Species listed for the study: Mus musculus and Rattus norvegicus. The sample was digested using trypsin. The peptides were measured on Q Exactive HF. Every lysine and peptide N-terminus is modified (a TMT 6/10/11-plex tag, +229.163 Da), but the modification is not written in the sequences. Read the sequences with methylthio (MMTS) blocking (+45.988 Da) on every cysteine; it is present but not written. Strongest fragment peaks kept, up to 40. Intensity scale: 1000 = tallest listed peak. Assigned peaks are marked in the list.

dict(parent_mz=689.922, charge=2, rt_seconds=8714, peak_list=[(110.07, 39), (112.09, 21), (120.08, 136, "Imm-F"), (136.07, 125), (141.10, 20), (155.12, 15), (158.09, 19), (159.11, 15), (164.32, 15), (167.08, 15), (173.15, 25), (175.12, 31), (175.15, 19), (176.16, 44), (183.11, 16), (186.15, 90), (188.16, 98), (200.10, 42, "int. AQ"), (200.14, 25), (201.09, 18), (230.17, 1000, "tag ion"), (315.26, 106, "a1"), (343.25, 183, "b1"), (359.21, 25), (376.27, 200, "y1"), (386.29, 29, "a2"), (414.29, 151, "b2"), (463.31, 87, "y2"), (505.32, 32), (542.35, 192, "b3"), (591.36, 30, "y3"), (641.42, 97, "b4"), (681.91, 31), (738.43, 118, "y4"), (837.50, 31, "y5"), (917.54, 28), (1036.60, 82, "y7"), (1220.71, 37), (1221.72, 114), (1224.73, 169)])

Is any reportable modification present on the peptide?
None.

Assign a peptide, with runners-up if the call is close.
LAQVFQSK, probability 99%

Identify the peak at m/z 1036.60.
Ion: y7. m/z: 1036.60. Corresponds to the last 7 residues (AQVFQSK), charge 1+.

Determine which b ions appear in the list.
b1, b2, b3 and b4.